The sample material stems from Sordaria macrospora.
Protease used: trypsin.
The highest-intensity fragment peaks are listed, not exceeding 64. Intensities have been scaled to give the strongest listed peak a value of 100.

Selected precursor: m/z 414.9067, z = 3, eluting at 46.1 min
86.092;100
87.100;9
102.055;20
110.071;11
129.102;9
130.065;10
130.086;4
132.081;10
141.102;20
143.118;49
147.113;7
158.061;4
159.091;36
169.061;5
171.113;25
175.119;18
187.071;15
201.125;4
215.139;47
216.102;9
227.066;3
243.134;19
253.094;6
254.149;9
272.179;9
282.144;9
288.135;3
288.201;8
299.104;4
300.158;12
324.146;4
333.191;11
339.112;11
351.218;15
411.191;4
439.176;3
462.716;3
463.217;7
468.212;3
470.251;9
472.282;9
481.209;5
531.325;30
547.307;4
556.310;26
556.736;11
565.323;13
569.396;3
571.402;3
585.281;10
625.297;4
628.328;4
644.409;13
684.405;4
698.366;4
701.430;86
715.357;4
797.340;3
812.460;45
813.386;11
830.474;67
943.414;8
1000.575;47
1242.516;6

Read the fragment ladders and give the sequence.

Precursor at m/z 414.9067 and 3+, hence neutral mass 1241.698 Da.

y series, reading in from the C-terminus, initial value water plus a proton (19.018):
y1 175.119: +156.101 = R
y2 288.201: +113.082 = L/I
y4 531.325: +243.124 = tentatively D + K, or R + S, order unknown
y5 644.409: +113.084 = L/I
y6 701.430: +57.021 = G
y7 830.474: +129.044 = E
y9 1000.575: +170.101 = tentatively A + V, or G + L/I, order unknown
The whole peptide (MH+) lies 242.13 above the last y ion, matching tentatively E + L/I, or K + N, order unknown

b series read N-terminus first; origin at a proton (1.007):
b2 243.134: +242.127 = tentatively E + L/I, or K + N, order unknown
b3 300.158: +57.024 = G

Between the cleavages of b 300.158 and y 830.474, by the precursor mass: 113.08 = L/I

Partial sequence: [gap 242.127]GLEGL[gap 243.124]LR. L = Leu or Ile.

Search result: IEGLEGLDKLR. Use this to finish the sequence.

242.127 Da is IE, whose residues add up to 242.127.
243.124 Da is DK, whose residues add up to 243.122.
Total: 1241.698 Da calculated, 1241.698 Da from the precursor.

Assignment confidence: 99%
Fragment assignments:
m/z 175.119: y1
m/z 288.201: y2
m/z 531.325: y4
m/z 644.409: y5
m/z 701.430: y6
m/z 351.218: y6^2
m/z 830.474: y7
m/z 472.282: y8^2
m/z 1000.575: y9
m/z 243.134: b2
m/z 300.158: b3
m/z 684.405: y6-17
m/z 812.460: y7-18
m/z 556.310: y10-18^2
m/z 282.144: b3-18
m/z 215.139: a2
m/z 143.118: GL-28 internal
m/z 169.061: EG-18 internal
m/z 171.113: GL internal
m/z 187.071: EG internal
m/z 102.055: imm. E